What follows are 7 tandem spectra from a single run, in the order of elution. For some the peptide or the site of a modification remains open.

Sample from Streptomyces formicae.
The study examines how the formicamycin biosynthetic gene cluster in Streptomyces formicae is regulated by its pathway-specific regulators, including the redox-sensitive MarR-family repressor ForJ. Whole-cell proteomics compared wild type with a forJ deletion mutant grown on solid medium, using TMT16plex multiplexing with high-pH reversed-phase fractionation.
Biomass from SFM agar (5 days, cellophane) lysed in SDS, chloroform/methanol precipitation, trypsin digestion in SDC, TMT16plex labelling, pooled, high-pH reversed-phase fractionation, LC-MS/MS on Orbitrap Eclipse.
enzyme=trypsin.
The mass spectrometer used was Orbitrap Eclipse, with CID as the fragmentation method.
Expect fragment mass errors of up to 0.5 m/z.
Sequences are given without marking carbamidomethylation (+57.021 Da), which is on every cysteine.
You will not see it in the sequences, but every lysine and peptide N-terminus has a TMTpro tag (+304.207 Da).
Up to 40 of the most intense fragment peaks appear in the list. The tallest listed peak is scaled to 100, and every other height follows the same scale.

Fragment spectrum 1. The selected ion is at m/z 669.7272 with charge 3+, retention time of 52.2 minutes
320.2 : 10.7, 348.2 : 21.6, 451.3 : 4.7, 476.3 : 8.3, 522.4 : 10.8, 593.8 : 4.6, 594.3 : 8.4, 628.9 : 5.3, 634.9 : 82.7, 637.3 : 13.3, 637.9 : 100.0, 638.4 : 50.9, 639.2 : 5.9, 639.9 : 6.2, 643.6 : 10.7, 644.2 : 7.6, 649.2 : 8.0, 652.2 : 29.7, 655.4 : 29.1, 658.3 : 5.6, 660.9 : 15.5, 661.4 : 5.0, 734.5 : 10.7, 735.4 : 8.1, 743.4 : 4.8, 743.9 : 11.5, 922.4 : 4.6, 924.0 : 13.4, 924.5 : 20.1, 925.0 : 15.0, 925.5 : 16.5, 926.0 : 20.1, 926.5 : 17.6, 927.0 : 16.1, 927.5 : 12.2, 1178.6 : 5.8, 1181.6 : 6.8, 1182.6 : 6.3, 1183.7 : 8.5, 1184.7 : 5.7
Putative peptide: KNFSTSPDAK
Estimated probability: 90%
Monoisotopic mass: 2006.1618 Da
Backbone bonds with an ion: 6 of 9
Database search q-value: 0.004
From protein: Peptidase S8/S53 domain-containing protein (KY5_5080, A0A291QEW0)
Observed mass: 2006.160 Da
Order not shown by the fragments: K1-S4
Annotation:
320.2 : 10.7 [none], 348.2 : 21.6 [none], 451.3 : 4.7 [y1], 476.3 : 8.3 [none], 522.4 : 10.8 [y2], 593.8 : 4.6 [none], 594.3 : 8.4 [b5 2+], 628.9 : 5.3 [none], 634.9 : 82.7 [none], 637.3 : 13.3 [y3], 637.9 : 100.0 [b6 2+], 638.4 : 50.9 [none], 639.2 : 5.9 [none], 639.9 : 6.2 [none], 643.6 : 10.7 [none], 644.2 : 7.6 [none], 649.2 : 8.0 [none], 652.2 : 29.7 [none], 655.4 : 29.1 [none], 658.3 : 5.6 [none], 660.9 : 15.5 [none], 661.4 : 5.0 [none], 734.5 : 10.7 [y4], 735.4 : 8.1 [none], 743.4 : 4.8 [none], 743.9 : 11.5 [b8 2+], 922.4 : 4.6 [y6], 924.0 : 13.4 [none], 924.5 : 20.1 [none], 925.0 : 15.0 [none], 925.5 : 16.5 [none], 926.0 : 20.1 [none], 926.5 : 17.6 [none], 927.0 : 16.1 [none], 927.5 : 12.2 [none], 1178.6 : 5.8 [none], 1181.6 : 6.8 [none], 1182.6 : 6.3 [none], 1183.7 : 8.5 [none], 1184.7 : 5.7 [none]

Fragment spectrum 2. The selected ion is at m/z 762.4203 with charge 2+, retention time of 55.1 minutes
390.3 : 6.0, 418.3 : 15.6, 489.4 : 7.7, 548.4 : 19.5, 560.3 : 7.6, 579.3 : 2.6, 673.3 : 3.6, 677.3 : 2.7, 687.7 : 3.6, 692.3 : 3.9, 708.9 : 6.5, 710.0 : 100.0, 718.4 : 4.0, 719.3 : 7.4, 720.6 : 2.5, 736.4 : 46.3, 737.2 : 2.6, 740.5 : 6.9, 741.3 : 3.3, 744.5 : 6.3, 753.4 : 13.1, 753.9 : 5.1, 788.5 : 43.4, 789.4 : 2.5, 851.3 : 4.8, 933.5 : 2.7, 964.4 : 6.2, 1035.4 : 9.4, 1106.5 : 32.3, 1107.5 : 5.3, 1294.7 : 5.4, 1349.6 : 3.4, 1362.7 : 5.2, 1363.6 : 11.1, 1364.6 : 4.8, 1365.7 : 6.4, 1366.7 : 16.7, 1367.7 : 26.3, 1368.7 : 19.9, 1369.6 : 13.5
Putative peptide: IAAIDQGTTSSR
Estimated probability: 99%
Monoisotopic mass: 1522.8276 Da
Backbone bonds with an ion: 6 of 11
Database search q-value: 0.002
From protein: Glycerol kinase (glpK, A0A291Q433)
Observed mass: 1522.826 Da
Order not shown by the fragments: Q6-S11
Annotation:
390.3 : 6.0 [a1], 418.3 : 15.6 [b1], 489.4 : 7.7 [b2], 548.4 : 19.5 [none], 560.3 : 7.6 [b3], 579.3 : 2.6 [none], 673.3 : 3.6 [none], 677.3 : 2.7 [none], 687.7 : 3.6 [none], 692.3 : 3.9 [none], 708.9 : 6.5 [none], 710.0 : 100.0 [none], 718.4 : 4.0 [y7-H2O], 719.3 : 7.4 [y7-NH3], 720.6 : 2.5 [none], 736.4 : 46.3 [y7], 737.2 : 2.6 [y7 13C], 740.5 : 6.9 [none], 741.3 : 3.3 [none], 744.5 : 6.3 [none], 753.4 : 13.1 [p-H2O 2+], 753.9 : 5.1 [none], 788.5 : 43.4 [b5], 789.4 : 2.5 [b5 13C], 851.3 : 4.8 [y8], 933.5 : 2.7 [none], 964.4 : 6.2 [y9], 1035.4 : 9.4 [y10], 1106.5 : 32.3 [y11], 1107.5 : 5.3 [y11 13C], 1294.7 : 5.4 [none], 1349.6 : 3.4 [b11], 1362.7 : 5.2 [none], 1363.6 : 11.1 [none], 1364.6 : 4.8 [none], 1365.7 : 6.4 [none], 1366.7 : 16.7 [none], 1367.7 : 26.3 [none], 1368.7 : 19.9 [none], 1369.6 : 13.5 [none]

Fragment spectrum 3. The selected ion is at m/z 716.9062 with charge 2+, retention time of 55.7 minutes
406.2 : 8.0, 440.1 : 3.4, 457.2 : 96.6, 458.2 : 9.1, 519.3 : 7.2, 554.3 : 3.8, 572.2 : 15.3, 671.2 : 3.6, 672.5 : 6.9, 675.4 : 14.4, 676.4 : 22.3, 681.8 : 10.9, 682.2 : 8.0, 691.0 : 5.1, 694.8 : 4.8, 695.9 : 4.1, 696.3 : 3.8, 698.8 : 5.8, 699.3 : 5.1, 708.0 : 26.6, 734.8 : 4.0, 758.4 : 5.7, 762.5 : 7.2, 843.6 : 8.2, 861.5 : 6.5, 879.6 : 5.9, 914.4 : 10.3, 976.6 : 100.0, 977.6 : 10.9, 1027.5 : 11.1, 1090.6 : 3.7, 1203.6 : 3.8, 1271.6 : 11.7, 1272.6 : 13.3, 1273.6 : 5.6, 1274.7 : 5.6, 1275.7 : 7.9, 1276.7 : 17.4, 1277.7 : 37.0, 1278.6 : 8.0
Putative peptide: TIGVSVN(deam)GGPAR
Estimated probability: 99%
Monoisotopic mass: 1431.8006 Da
Backbone bonds with an ion: 7 of 11
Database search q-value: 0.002
From protein: Putative large multi-functional protein (KY5_0679, A0A291Q2I4)
Observed mass: 1431.798 Da
Order not shown by the fragments: G3-V4, P10-R12
Annotation:
406.2 : 8.0 [b1], 440.1 : 3.4 [y5-NH3], 457.2 : 96.6 [y5], 458.2 : 9.1 [y5 13C], 519.3 : 7.2 [b2], 554.3 : 3.8 [y6-H2O], 572.2 : 15.3 [y6], 671.2 : 3.6 [none], 672.5 : 6.9 [none], 675.4 : 14.4 [b4], 676.4 : 22.3 [none], 681.8 : 10.9 [none], 682.2 : 8.0 [none], 691.0 : 5.1 [none], 694.8 : 4.8 [none], 695.9 : 4.1 [none], 696.3 : 3.8 [none], 698.8 : 5.8 [none], 699.3 : 5.1 [none], 708.0 : 26.6 [p-H2O 2+], 734.8 : 4.0 [none], 758.4 : 5.7 [y8], 762.5 : 7.2 [b5], 843.6 : 8.2 [b6-H2O], 861.5 : 6.5 [b6], 879.6 : 5.9 [none], 914.4 : 10.3 [y10], 976.6 : 100.0 [b7], 977.6 : 10.9 [b7 13C], 1027.5 : 11.1 [y11], 1090.6 : 3.7 [b9], 1203.6 : 3.8 [none], 1271.6 : 11.7 [none], 1272.6 : 13.3 [none], 1273.6 : 5.6 [none], 1274.7 : 5.6 [none], 1275.7 : 7.9 [none], 1276.7 : 17.4 [none], 1277.7 : 37.0 [none], 1278.6 : 8.0 [none]

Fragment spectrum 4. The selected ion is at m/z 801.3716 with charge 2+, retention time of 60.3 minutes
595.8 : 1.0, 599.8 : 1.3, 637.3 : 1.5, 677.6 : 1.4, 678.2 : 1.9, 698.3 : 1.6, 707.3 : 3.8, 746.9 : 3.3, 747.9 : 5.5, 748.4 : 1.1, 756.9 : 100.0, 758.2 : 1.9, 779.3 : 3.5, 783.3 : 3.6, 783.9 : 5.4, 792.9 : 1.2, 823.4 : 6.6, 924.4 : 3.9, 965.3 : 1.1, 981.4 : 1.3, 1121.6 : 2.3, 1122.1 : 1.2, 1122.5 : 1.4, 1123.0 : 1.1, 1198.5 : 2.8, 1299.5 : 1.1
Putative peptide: ACTWTGGCTNVA
Estimated probability: 90%
Monoisotopic mass: 1600.7299 Da
Backbone bonds with an ion: 4 of 11
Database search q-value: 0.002
From protein: Outer membrane stress sensor protease DegS (KY5_2774, A0A291Q840)
Observed mass: 1600.729 Da
Order not shown by the fragments: A1-W4, G6-C8, N10-A12
Annotation:
595.8 : 1.0 [none], 599.8 : 1.3 [none], 637.3 : 1.5 [none], 677.6 : 1.4 [none], 678.2 : 1.9 [none], 698.3 : 1.6 [none], 707.3 : 3.8 [none], 746.9 : 3.3 [none], 747.9 : 5.5 [none], 748.4 : 1.1 [none], 756.9 : 100.0 [none], 758.2 : 1.9 [none], 779.3 : 3.5 [y8], 783.3 : 3.6 [none], 783.9 : 5.4 [none], 792.9 : 1.2 [none], 823.4 : 6.6 [b4], 924.4 : 3.9 [b5], 965.3 : 1.1 [none], 981.4 : 1.3 [none], 1121.6 : 2.3 [none], 1122.1 : 1.2 [none], 1122.5 : 1.4 [none], 1123.0 : 1.1 [none], 1198.5 : 2.8 [b8], 1299.5 : 1.1 [b9]

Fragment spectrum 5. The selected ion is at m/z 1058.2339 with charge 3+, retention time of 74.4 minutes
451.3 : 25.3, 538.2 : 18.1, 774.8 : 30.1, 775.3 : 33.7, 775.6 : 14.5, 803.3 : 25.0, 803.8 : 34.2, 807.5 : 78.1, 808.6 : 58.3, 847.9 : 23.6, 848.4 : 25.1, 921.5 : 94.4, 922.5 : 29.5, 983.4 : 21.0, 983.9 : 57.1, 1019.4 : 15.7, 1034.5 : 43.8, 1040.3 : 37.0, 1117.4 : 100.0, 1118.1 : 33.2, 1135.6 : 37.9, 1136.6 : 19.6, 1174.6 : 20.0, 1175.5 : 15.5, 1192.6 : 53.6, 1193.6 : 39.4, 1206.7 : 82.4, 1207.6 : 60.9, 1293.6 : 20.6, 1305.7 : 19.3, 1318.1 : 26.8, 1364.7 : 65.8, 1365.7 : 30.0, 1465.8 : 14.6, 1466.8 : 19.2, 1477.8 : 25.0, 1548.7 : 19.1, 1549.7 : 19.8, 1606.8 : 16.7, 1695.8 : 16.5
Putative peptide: LTDDAGTTITATTGAN(deam)GVATLNPATSK selected as M+1
Estimated probability: 90%
Monoisotopic mass: 3170.6804 Da
Backbone bonds with an ion: 14 of 26
From protein: SD-repeat containing protein B domain-containing protein (KY5_0206c, A0A291Q152)
Observed mass: 3171.680 Da (M+1 peak)
Order not shown by the fragments: L1-I9, T13-G14, N16-G17, P23-T25
Annotation:
451.3 : 25.3 [y1], 538.2 : 18.1 [y2], 774.8 : 30.1 [y13 2+], 775.3 : 33.7 [none], 775.6 : 14.5 [none], 803.3 : 25.0 [y14 2+ or b14-H2O 2+], 803.8 : 34.2 [none], 807.5 : 78.1 [y5], 808.6 : 58.3 [none], 847.9 : 23.6 [none], 848.4 : 25.1 [b15 2+], 921.5 : 94.4 [y6], 922.5 : 29.5 [y6 13C], 983.4 : 21.0 [none], 983.9 : 57.1 [b18 2+], 1019.4 : 15.7 [b19 2+], 1034.5 : 43.8 [y7], 1040.3 : 37.0 [none], 1117.4 : 100.0 [none], 1118.1 : 33.2 [none], 1135.6 : 37.9 [y8], 1136.6 : 19.6 [y8 13C], 1174.6 : 20.0 [none], 1175.5 : 15.5 [none], 1192.6 : 53.6 [b9], 1193.6 : 39.4 [b9 13C], 1206.7 : 82.4 [y9], 1207.6 : 60.9 [y9 13C], 1293.6 : 20.6 [b10], 1305.7 : 19.3 [y10], 1318.1 : 26.8 [b25 2+ or y25-H2O 2+], 1364.7 : 65.8 [b11], 1365.7 : 30.0 [b11 13C], 1465.8 : 14.6 [b12], 1466.8 : 19.2 [none], 1477.8 : 25.0 [y12], 1548.7 : 19.1 [y13 or b13-H2O], 1549.7 : 19.8 [none], 1606.8 : 16.7 [none], 1695.8 : 16.5 [none]

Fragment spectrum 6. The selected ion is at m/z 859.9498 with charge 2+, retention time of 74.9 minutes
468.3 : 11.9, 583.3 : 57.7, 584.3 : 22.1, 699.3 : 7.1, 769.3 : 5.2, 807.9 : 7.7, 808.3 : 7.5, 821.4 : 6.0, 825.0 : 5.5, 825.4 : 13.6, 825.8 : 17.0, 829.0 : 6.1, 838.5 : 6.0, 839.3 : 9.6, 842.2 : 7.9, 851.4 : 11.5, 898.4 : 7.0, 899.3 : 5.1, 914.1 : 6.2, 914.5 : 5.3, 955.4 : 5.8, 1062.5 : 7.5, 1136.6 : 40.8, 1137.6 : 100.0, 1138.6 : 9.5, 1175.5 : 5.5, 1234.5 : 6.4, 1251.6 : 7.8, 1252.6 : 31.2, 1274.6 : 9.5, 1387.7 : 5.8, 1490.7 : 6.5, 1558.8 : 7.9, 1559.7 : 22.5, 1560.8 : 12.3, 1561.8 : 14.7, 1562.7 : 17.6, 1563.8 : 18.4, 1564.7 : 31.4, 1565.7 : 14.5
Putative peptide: YN(deam)GEEYLVLSAR
Estimated probability: 50%
Observed mass: 1717.885 Da
Annotation:
468.3 : 11.9 [b1], 583.3 : 57.7 [b2], 584.3 : 22.1 [b2 13C], 699.3 : 7.1 [none], 769.3 : 5.2 [b4], 807.9 : 7.7 [none], 808.3 : 7.5 [none], 821.4 : 6.0 [y7], 825.0 : 5.5 [none], 825.4 : 13.6 [none], 825.8 : 17.0 [none], 829.0 : 6.1 [none], 838.5 : 6.0 [none], 839.3 : 9.6 [none], 842.2 : 7.9 [none], 851.4 : 11.5 [none], 898.4 : 7.0 [b5], 899.3 : 5.1 [b5 13C], 914.1 : 6.2 [none], 914.5 : 5.3 [none], 955.4 : 5.8 [none], 1062.5 : 7.5 [y9-NH3], 1136.6 : 40.8 [y10], 1137.6 : 100.0 [none], 1138.6 : 9.5 [none], 1175.5 : 5.5 [none], 1234.5 : 6.4 [y11-NH3], 1251.6 : 7.8 [y11], 1252.6 : 31.2 [none], 1274.6 : 9.5 [none], 1387.7 : 5.8 [none], 1490.7 : 6.5 [none], 1558.8 : 7.9 [none], 1559.7 : 22.5 [none], 1560.8 : 12.3 [none], 1561.8 : 14.7 [none], 1562.7 : 17.6 [none], 1563.8 : 18.4 [none], 1564.7 : 31.4 [none], 1565.7 : 14.5 [none]

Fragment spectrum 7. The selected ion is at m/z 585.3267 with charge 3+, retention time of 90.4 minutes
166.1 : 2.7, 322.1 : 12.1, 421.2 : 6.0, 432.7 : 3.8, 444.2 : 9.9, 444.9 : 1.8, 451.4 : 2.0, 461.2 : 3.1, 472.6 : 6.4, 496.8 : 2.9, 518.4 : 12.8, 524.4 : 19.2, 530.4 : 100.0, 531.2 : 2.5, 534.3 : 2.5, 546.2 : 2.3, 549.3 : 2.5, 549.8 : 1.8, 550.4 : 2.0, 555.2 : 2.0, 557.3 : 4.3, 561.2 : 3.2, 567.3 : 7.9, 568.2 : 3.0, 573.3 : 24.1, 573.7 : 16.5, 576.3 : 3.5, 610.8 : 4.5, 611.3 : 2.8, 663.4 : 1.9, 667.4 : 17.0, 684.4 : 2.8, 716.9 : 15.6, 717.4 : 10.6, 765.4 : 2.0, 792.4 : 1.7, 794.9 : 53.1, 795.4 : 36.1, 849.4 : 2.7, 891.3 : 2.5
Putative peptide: LIDASTGEELVRF
Estimated probability: 99%
Monoisotopic mass: 1752.9583 Da
Backbone bonds with an ion: 8 of 12
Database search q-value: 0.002
From protein: Tellurium resistance protein TerD (KY5_1814, A0A291Q5E9)
Observed mass: 1752.958 Da
Order not shown by the fragments: L1-A4, S5-T6
Annotation:
166.1 : 2.7 [y1], 322.1 : 12.1 [y2], 421.2 : 6.0 [y3], 432.7 : 3.8 [none], 444.2 : 9.9 [b6-H2O 2+], 444.9 : 1.8 [none], 451.4 : 2.0 [none], 461.2 : 3.1 [none], 472.6 : 6.4 [none], 496.8 : 2.9 [none], 518.4 : 12.8 [none], 524.4 : 19.2 [none], 530.4 : 100.0 [none], 531.2 : 2.5 [none], 534.3 : 2.5 [y4], 546.2 : 2.3 [none], 549.3 : 2.5 [none], 549.8 : 1.8 [none], 550.4 : 2.0 [none], 555.2 : 2.0 [none], 557.3 : 4.3 [none], 561.2 : 3.2 [none], 567.3 : 7.9 [none], 568.2 : 3.0 [none], 573.3 : 24.1 [none], 573.7 : 16.5 [none], 576.3 : 3.5 [none], 610.8 : 4.5 [b9 2+], 611.3 : 2.8 [none], 663.4 : 1.9 [y5], 667.4 : 17.0 [b10 2+], 684.4 : 2.8 [none], 716.9 : 15.6 [b11 2+], 717.4 : 10.6 [b4], 765.4 : 2.0 [none], 792.4 : 1.7 [y6], 794.9 : 53.1 [b12 2+], 795.4 : 36.1 [none], 849.4 : 2.7 [y7], 891.3 : 2.5 [none]